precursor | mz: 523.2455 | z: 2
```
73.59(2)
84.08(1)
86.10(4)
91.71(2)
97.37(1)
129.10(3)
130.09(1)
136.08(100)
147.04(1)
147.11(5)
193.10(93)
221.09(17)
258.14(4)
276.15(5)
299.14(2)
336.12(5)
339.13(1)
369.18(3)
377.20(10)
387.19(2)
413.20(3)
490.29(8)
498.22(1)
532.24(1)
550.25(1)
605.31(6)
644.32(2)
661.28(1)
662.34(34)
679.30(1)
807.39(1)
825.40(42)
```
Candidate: GYYGDLTEK - high, 99%
Formula: C47H68N10O17 | Monoisotopic mass: 1044.4764 Da | Protein match: Small ribosomal subunit protein uS4 (rpsD, A1BA23) | Measured neutral mass: 1044.476 Da
Ion assignments:
ion	m/z
Imm-K-NH3	84.08
Imm-L/I	86.10
y1-H2O	129.10
y1-NH3	130.09
Imm-Y	136.08
y1	147.11
a2	193.10
b2	221.09
y2-H2O	258.14
y2	276.15
int. YGD	336.12
y3	377.20
int. GDLT	387.19
y7(2+)	413.20
y4	490.29
y5	605.31
y6-H2O	644.32
y6	662.34
y7-H2O	807.39
y7	825.40

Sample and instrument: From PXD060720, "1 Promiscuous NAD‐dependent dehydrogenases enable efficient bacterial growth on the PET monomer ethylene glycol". Sampled organism(s): Paracoccus denitrificans SD1. Experimental condition: material: cells. Proteolysis: trypsin. Acquired on Orbitrap Exploris 480 with HCD.